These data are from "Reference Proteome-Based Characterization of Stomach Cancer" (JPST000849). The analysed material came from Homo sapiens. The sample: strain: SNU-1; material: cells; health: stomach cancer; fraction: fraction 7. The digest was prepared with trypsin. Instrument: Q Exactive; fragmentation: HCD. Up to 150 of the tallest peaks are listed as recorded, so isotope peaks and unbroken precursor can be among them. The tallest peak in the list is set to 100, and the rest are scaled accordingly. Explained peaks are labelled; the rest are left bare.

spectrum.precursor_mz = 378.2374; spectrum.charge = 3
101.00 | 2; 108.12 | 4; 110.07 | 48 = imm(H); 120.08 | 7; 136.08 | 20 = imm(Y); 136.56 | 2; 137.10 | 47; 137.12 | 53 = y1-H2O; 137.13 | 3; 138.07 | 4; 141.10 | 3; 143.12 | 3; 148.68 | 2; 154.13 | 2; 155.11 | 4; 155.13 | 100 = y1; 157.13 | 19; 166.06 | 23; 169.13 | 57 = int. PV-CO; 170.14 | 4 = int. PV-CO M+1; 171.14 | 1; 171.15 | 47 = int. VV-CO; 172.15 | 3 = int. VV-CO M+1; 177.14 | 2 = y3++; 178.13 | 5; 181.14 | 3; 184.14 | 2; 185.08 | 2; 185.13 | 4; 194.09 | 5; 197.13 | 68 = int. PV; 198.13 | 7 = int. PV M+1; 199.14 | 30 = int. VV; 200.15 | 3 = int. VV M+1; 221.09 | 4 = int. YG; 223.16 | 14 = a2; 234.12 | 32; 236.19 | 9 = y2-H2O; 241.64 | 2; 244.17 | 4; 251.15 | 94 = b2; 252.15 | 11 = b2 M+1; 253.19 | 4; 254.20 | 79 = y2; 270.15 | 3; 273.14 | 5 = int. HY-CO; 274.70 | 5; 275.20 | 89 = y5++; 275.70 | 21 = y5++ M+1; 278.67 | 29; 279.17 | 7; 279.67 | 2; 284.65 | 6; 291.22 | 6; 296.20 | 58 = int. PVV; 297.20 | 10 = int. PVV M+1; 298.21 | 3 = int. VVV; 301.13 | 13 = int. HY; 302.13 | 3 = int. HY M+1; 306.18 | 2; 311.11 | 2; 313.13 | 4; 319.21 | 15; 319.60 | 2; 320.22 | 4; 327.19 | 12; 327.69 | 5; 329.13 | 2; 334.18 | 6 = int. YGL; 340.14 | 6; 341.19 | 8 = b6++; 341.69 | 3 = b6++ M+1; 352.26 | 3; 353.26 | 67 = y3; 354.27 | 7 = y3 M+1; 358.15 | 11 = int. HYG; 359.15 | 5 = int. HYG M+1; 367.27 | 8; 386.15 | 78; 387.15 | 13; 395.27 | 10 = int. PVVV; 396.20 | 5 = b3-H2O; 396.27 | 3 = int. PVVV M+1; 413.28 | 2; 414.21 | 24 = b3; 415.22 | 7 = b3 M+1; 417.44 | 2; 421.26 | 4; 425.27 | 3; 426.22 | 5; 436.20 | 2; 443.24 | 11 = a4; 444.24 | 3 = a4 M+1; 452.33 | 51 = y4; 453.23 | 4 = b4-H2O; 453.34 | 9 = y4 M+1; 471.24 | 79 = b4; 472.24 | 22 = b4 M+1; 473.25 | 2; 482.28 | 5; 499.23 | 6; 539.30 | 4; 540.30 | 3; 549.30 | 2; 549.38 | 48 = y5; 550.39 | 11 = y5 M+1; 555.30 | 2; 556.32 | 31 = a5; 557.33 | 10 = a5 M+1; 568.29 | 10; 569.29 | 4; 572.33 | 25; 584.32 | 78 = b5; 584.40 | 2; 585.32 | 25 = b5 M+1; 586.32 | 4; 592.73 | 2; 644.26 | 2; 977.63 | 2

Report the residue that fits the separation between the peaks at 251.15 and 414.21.
The residue matching the gap of 163.06 is tyrosine (Y), residue mass 163.06.

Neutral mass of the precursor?
Neutral mass = 3 × (m/z − 1.00728) = 1131.690 Da.

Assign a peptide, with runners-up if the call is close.
1. LHYGLPVVVK[+8.0142], 99%

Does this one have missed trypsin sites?
No.

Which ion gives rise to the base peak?
mz=155.13; ion=y1; description=the last residue (K), charge 1+